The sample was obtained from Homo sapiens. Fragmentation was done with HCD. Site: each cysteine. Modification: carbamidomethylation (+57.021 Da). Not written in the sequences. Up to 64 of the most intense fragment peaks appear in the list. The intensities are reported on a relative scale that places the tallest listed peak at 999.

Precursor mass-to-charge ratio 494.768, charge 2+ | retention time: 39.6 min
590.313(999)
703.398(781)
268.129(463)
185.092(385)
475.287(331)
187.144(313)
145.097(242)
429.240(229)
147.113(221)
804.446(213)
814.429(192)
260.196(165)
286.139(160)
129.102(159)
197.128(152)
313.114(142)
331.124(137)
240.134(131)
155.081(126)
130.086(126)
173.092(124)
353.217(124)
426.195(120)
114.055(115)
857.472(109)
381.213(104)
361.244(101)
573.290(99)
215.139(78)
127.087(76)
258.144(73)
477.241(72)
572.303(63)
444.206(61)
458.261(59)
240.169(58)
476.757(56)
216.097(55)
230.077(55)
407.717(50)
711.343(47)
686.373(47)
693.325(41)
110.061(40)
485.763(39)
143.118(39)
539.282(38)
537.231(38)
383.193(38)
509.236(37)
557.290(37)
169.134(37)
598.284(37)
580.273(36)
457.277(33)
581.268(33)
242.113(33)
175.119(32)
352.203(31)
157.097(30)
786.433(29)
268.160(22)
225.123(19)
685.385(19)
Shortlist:
1) (ac)-AATLDNTLK	0.99
PTMs: acetylation on the N-terminus | Molecular formula: C42H73N11O16 | Intensity explained: 82% | Backbone bonds with an ion: 8 of 8 | Precursor neutral mass: 987.521 Da
Fragment assignments:
147.11,y(1)
260.20,y(2)
361.24,y(3)
475.29,y(4)
590.31,y(5)
703.40,y(6)
352.20,y(6)^2
804.45,y(7)
114.06,b(1)
185.09,b(2)
286.14,b(3)
129.10,y(1)-18
130.09,y(1)-17
457.28,y(4)-18
458.26,y(4)-17
572.30,y(5)-18
573.29,y(5)-17
685.39,y(6)-18
686.37,y(6)-17
786.43,y(7)-18
857.47,y(8)-18
429.24,y(8)-18^2
268.13,b(3)-18
381.21,b(4)-18
157.10,a(2)
258.14,a(3)
485.76,p-18^2
145.10,AT-28 internal
155.08,AT-18 internal
173.09,AT internal
187.14,TL-28 internal
197.13,TL-18 internal
215.14,TL internal
216.10,NT internal
230.08,DN internal
313.11,DNT-18 internal
331.12,DNT internal
444.21,TLDN internal